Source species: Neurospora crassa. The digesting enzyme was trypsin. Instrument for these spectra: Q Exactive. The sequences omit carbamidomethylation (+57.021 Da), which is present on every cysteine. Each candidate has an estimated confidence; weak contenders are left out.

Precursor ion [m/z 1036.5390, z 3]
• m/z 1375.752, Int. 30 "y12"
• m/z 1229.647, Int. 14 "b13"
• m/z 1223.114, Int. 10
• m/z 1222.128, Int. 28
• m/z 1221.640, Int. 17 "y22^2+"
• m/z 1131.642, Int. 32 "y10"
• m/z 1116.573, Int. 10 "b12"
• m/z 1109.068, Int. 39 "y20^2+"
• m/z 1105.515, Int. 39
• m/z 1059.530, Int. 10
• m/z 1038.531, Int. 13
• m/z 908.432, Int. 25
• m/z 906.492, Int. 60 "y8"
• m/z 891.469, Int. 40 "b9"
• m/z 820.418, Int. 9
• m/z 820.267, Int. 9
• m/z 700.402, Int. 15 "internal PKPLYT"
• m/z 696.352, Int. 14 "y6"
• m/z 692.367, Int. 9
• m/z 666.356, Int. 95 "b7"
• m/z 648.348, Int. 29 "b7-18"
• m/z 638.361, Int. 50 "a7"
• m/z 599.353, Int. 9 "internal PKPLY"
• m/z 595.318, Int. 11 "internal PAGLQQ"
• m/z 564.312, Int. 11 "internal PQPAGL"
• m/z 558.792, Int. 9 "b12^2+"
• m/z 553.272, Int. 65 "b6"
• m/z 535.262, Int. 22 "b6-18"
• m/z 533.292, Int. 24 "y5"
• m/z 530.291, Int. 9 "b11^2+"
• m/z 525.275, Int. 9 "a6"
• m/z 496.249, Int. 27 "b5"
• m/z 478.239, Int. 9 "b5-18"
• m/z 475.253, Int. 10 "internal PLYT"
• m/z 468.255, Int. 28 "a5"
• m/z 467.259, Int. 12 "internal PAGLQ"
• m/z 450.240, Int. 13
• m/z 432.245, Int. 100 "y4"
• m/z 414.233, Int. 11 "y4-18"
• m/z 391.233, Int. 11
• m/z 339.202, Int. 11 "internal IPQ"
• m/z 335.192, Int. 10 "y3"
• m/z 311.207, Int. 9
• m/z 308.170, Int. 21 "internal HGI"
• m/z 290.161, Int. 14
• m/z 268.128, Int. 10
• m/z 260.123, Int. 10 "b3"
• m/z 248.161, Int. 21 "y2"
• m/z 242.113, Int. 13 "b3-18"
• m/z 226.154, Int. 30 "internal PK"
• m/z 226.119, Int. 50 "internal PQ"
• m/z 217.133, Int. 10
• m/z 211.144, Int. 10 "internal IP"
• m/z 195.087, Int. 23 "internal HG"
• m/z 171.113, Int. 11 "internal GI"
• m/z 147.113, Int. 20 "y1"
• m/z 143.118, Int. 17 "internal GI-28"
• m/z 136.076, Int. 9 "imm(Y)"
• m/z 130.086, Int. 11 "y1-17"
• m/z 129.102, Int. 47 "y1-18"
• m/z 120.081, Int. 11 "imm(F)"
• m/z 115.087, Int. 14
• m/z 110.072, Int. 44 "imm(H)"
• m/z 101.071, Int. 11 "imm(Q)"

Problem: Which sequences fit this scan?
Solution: TGTVHGIPQPAGLQQCSPFPKPLYTPSTK (very strong, 99%)